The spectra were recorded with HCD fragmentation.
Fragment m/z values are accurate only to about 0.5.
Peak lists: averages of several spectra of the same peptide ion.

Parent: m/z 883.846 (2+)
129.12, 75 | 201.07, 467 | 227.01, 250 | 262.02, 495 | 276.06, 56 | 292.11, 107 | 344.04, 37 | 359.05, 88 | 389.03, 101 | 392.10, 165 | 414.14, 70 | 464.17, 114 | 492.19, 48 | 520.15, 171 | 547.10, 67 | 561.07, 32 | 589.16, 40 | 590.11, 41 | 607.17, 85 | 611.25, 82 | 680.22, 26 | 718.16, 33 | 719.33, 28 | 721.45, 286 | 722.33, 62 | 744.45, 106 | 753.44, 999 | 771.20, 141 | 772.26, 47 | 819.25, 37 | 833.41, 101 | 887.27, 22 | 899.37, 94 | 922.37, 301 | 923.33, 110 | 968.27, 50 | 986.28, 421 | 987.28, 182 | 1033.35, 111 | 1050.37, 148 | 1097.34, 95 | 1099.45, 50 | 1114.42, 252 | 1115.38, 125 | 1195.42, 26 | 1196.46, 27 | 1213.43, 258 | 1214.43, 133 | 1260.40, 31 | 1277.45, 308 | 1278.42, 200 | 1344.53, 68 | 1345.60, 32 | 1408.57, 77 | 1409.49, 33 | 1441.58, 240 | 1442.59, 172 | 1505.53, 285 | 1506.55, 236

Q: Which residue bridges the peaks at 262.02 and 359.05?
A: The peaks are 97.03 apart, matching proline (P) with residue mass 97.05.

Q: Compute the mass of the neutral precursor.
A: By the relation M = (m/z − 1.00728) × 2, M is 1765.677 Da.

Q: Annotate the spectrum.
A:
276.06	y2 +EK
464.17	y4 +TS
611.25	y5 +M(ox)
771.20	y6 +C(cam)
899.37	y7 +Q
986.28	y8 +S
1114.42	y9 +Q
1277.45	y10 +Y
1408.57	y11 +M
1505.53	y12 +P
753.44	y12++
833.41	y13++ +C(cam)
262.02	b2 +TC(cam)
359.05	b3 +P
129.12	y1-H2O
1097.34	y9-NH3
1260.40	y10-NH3
744.45	y12-H2O++
772.26	y6 isotope
987.28	y8 isotope
1115.38	y9 isotope
1278.42	y10 isotope
1409.49	y11 isotope
1506.55	y12 isotope

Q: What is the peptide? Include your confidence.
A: TC(cam)PMYQSQC(cam)M(ox)TSEK
Certainty: 99%

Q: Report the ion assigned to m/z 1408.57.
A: The signal at m/z 1408.57 is annotated y11: the last 11 residues (MYQSQCMTSEK), charge 1+.